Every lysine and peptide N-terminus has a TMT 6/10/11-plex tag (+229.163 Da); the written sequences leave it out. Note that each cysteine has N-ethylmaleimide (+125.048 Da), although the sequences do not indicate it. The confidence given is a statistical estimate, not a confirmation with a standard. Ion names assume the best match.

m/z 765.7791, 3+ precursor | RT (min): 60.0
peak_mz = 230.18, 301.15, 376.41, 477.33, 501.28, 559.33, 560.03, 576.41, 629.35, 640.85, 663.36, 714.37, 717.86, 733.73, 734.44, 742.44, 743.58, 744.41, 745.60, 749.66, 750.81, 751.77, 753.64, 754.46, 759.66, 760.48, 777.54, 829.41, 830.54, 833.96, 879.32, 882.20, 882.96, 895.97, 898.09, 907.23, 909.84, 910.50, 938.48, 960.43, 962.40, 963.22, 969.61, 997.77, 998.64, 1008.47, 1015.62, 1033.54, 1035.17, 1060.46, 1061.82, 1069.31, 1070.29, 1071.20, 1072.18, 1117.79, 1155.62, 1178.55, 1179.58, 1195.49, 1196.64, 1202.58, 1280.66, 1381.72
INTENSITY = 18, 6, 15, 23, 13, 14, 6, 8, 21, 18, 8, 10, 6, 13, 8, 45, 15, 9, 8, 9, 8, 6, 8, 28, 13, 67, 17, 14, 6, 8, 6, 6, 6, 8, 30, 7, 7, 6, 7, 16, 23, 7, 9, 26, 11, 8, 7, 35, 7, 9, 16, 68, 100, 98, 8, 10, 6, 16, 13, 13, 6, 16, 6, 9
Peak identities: 301.15 b1; 376.41 y1; 477.33 y2; 501.28 b3; 559.33 y5 2+; 629.35 b4; 640.85 y6 2+; 663.36 y3; 742.44 b5; 743.58 b5 13C; 760.48 y4; 777.54 y8 2+; 829.41 b6; 830.54 b6 13C; 833.96 y9 2+; 898.09 y10 2+; 960.43 b12 2+; 962.40 y11 2+; 1015.62 b7; 1117.79 y5; 1178.55 b8; 1179.58 b8 13C; 1280.66 y6
Best match: AAEQISWYKPWTK (99%)
Chemical formula: C101[13C]12H170N21[15N]3O26
Theoretical neutral mass: 2294.3032 Da
Precursor error: +5.4 ppm
Bonds covered: 12 of 12
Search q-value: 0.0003
Taxon: Mus musculus
Observed mass: 2294.315 Da
Residues whose order the peaks leave open: none

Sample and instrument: Sampled organism(s): Mus musculus. The protein sample was treated with trypsin for digestion. Instrument: LTQ Orbitrap Velos (fragmentation by CID). Expect fragment mass errors of up to 0.5 m/z.